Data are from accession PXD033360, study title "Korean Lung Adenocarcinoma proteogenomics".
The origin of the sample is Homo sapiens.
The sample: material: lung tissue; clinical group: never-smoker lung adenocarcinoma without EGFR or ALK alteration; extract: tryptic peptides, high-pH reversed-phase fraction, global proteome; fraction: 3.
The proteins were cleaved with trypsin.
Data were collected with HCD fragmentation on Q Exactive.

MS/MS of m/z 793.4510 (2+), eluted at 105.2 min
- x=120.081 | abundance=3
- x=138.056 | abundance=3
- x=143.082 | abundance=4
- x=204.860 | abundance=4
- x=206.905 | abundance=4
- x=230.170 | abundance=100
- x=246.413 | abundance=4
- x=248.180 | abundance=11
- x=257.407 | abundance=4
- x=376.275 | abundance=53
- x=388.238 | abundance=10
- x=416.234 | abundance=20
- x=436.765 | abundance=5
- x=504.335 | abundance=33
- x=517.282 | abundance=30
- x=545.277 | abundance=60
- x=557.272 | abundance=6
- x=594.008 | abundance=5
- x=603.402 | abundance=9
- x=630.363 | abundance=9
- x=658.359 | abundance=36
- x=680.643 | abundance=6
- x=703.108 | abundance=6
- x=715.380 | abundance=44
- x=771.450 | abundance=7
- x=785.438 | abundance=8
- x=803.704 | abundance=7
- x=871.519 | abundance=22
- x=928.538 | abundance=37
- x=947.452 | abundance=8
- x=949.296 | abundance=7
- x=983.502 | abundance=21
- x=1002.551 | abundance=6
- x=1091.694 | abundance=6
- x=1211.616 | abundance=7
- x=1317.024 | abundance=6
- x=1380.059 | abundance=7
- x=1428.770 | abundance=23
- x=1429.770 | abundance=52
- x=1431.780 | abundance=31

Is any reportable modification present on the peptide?
Yes, the following: a TMT 6/10/11-plex tag on the N-terminus and a TMT 6/10/11-plex tag on K11.

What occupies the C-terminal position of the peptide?
Lysine (K).

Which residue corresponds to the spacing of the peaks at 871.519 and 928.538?
gap=57.019; residue=glycine (G); residue mass=57.021

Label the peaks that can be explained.
mz,ion
230.17,intact tag
376.28,y1
388.24,a2
416.23,b2
504.34,y2
517.28,a3
545.28,b3
603.40,y3
630.36,a4
658.36,b4
715.38,b5
871.52,y6
928.54,y7
983.50,b8

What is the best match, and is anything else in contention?
[TMT6plex]-GEELGPGNVQK[TMT6plex]
Conf.: 99%